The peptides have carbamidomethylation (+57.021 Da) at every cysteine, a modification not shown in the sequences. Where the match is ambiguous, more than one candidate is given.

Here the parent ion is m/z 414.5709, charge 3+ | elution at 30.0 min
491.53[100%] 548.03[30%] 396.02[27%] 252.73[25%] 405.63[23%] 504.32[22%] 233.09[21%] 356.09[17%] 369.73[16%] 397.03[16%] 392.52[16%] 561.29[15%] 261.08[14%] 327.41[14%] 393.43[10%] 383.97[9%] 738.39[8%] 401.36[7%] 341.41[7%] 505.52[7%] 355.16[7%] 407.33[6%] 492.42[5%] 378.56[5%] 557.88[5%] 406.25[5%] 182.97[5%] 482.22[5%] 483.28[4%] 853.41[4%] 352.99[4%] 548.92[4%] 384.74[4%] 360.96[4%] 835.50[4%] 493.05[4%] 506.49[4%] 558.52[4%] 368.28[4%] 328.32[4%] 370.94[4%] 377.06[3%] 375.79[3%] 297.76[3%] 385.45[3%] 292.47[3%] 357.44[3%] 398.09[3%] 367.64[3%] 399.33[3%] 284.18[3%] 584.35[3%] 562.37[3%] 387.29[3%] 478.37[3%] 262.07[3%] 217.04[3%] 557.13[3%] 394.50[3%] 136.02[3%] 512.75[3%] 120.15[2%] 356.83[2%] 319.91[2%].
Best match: FIKEYGPFLK
Estimated probability: 0.99
Modifications: none
Chemical formula: C63H92N12O14
Explained intensity: 49%
Neutral mass: 1240.691 Da
Order not fixed by the main ion series: E4-Y5, F8-K10
Peak annotations: 136.02 [immonium Y]; 233.09 [a2]; 252.73 [y4++]; 261.08 [b2]; 369.73 [b6++]; 407.33 [y3]; 491.53 [y8++]; 504.32 [y4]; 505.52 [y4 isotope]; 548.03 [y9++]; 561.29 [y5]; 562.37 [y5 isotope]; 738.39 [b6]; 853.41 [y7]

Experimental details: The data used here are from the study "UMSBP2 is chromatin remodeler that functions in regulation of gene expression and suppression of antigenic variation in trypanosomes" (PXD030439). This sample is of Trypanosoma brucei origin. The study examines whether the Trypanosoma brucei zinc-finger protein UMSBP2 acts as a chromatin remodeler. Proteins binding UMSBP2 were captured from cell lysate on an affinity column carrying UMSBP2, eluted with high salt, separated by SDS-PAGE, and gel bands were identified by LC-MS/MS. Cell lysate passed over TbUMSBP2 affinity column; high-salt eluates separated by SDS-PAGE, bands excised and trypsin-digested; peptides analysed by LC-MS/MS on LTQ Orbitrap. Sample details: material: cell lysate; treatment: affinity pull-down with TbUMSBP2 bait; extract: high-salt eluate, SDS-PAGE gel band, tryptic digest. Digested with trypsin. Mass spectrometer: LTQ Orbitrap. Fragmentation method: CID. Fragment tolerance: 0.5 m/z.